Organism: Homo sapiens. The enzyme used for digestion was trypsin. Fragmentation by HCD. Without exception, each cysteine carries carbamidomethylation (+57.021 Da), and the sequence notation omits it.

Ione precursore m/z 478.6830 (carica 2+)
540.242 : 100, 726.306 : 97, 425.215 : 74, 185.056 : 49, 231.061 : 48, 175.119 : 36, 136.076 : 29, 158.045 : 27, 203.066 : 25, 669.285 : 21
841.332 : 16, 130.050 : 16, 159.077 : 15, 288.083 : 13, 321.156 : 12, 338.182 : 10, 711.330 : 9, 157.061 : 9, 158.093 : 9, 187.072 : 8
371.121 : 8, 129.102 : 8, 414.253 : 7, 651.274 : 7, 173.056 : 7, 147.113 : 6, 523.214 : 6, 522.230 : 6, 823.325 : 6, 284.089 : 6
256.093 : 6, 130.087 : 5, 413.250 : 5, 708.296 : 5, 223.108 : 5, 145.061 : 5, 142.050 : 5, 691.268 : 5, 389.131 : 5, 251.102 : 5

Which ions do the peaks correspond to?
175.119 (y1+ +R) | 338.182 (y2+ +Y) | 425.215 (y3+ +S) | 540.242 (y4+ +D) | 669.285 (y5+ +E) | 726.306 (y6+ +G) | 841.332 (y7+ +D) | 231.061 (b2+ +N[Deamidated]D) | 288.083 (b3+ +G) | 158.093 (y1-NH3+) | 321.156 (y2-NH3+) | 522.230 (y4-H2O+) | 523.214 (y4-NH3+) | 651.274 (y5-H2O+) | 708.296 (y6-H2O+) | 823.325 (y7-H2O+) | 203.066 (a2+) | 145.061 (internal DG-CO) | 159.077 (internal GE-CO) | 173.056 (internal DG) | 187.072 (internal GE) | 223.108 (internal SY-CO) | 251.102 (internal SY) | 389.131 (internal GEDS) | 136.076 (imm Y)

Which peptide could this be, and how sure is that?
N[Deamidated]DGEDSYR
Confidence: very strong

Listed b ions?
b2 and b3.

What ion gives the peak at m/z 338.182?
You are looking at y2+ at m/z 338.182, which corresponds to the last 2 residues (YR), charge 1+.